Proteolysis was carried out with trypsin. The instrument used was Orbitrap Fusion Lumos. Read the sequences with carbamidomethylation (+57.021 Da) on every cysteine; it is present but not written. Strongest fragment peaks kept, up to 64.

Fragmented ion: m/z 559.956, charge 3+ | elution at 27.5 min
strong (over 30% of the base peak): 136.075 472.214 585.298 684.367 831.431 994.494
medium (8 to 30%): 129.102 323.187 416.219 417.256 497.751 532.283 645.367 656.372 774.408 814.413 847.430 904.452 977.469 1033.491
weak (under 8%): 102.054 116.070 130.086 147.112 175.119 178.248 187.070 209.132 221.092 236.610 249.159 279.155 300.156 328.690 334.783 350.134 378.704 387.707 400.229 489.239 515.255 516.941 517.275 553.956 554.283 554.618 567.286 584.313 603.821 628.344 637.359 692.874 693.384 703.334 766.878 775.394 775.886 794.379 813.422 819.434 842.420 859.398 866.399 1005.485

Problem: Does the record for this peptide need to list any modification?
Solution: Modifications to report: none.

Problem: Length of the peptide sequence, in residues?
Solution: 14 residues.

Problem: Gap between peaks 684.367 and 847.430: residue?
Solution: The spacing of 163.063 matches tyrosine (Y), whose residue mass is 163.063.

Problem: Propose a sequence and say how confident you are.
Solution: ERADIVYGEIDRNK
How sure: 0.99
Also possible: none close

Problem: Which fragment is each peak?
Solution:
| m/z | ion |
|---|---|
| 102.054 | a1 |
| 129.102 | y1-H2O |
| 130.086 | y1-NH3 |
| 136.075 | imm. Y |
| 147.112 | y1 |
| 187.070 | internal AD |
| 209.132 | y3^2 |
| 221.092 | internal YG |
| 236.610 | b4^2 |
| 300.156 | internal ADI |
| 323.187 | y5^2 |
| 350.134 | internal YGE |
| 378.704 | y6-H2O^2 |
| 387.707 | y6^2 |
| 400.229 | y3-NH3 |
| 416.219 | y7^2 |
| 417.256 | y3 |
| 472.214 | b4 |
| 489.239 | y8-NH3^2 |
| 497.751 | y8^2 |
| 515.255 | y4-NH3 |
| 516.941 | y13^3 |
| 532.283 | y4 |
| 553.956 | precursor-H2O^3 |
| 554.283 | precursor-NH3^3 |
| 554.618 | precursor-NH3^3 iso1 |
| 567.286 | b5-H2O |
| 585.298 | b5 |
| 603.821 | y10^2 |
| 628.344 | y5-NH3 |
| 645.367 | y5 |
| 656.372 | a6 |
| 684.367 | b6 |
| 774.408 | y6 |
| 813.422 | y7-H2O |
| 819.434 | a7 |
| 831.431 | y7 |
| 847.430 | b7 |
| 904.452 | b8 |
| 977.469 | y8-NH3 |
| 994.494 | y8 |
| 1033.491 | b9 |